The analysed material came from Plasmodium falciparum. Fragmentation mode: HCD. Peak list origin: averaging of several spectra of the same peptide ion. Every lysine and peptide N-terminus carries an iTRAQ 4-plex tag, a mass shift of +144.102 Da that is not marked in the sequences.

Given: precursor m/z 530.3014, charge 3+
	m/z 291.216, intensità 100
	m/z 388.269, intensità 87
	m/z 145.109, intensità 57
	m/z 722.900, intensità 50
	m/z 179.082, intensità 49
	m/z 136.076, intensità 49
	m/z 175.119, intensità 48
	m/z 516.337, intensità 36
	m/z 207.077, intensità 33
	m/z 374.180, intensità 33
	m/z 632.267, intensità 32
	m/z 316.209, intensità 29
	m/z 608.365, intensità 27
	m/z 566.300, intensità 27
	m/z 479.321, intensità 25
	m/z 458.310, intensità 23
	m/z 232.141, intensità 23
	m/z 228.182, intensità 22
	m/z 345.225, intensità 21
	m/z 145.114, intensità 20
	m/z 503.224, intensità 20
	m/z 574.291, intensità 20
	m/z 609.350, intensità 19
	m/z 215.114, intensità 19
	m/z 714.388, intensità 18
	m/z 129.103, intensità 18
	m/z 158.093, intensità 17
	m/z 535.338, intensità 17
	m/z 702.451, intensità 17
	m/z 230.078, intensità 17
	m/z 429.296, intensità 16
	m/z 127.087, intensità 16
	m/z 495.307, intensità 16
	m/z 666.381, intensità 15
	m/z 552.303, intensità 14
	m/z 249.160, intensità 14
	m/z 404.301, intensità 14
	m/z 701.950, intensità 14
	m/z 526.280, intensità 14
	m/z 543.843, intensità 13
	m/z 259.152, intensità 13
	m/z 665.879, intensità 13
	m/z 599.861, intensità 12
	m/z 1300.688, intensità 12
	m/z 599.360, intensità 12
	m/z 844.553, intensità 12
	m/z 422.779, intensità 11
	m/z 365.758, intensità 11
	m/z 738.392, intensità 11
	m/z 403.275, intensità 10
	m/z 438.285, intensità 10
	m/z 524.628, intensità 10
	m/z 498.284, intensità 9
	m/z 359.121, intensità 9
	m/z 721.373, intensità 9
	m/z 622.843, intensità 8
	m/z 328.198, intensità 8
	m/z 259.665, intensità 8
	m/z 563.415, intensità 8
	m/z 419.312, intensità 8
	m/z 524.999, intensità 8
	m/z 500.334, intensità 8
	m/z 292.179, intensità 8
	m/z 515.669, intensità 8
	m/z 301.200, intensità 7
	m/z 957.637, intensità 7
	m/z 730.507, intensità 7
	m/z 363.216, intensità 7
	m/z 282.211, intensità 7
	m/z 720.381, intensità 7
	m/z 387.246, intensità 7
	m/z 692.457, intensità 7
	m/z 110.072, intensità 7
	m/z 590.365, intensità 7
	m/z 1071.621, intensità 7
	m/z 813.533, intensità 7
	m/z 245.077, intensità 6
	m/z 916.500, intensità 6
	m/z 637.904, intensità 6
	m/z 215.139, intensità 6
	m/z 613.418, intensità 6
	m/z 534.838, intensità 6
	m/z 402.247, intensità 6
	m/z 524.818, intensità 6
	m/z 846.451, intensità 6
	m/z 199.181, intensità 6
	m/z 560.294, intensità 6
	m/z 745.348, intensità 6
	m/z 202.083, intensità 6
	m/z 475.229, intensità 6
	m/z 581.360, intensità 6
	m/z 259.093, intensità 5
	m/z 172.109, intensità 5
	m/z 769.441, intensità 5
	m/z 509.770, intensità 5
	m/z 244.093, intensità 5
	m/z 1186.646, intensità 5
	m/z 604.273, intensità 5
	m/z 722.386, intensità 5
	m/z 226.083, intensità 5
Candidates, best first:
#1 NDEELNKLLGR (high, 99%)
Chemical formula: C62[13C]6H117N19[15N]2O22 | Monoisotopic mass: 1587.8824 Da | Bonds covered: 10 of 10 | Order not shown by the fragments: none
Peak assignments: 145.11 (tag ion), 158.09 (y1-NH3), 175.12 (y1), 215.11 (y2-NH3), 232.14 (y2), 259.15 (b1), 328.20 (y3-NH3), 345.23 (y3), 365.76 (y5++), 374.18 (b2), 422.78 (y6++), 458.31 (y4), 475.23 (a3), 479.32 (y7++), 500.33 (internal LNK), 503.22 (b3), 524.63 (parent-NH3+++), 534.84 (y8-H2O++), 543.84 (y8++), 566.30 (b7++), 599.36 (y9-H2O++), 599.86 (y9-H2O++ isotope), 604.27 (a4), 608.37 (y9++), 613.42 (internal LNKL), 622.84 (b8++), 632.27 (b4), 665.88 (y10++), 666.38 (y10++ isotope), 730.51 (y5), 745.35 (b5), 844.55 (y6), 957.64 (y7)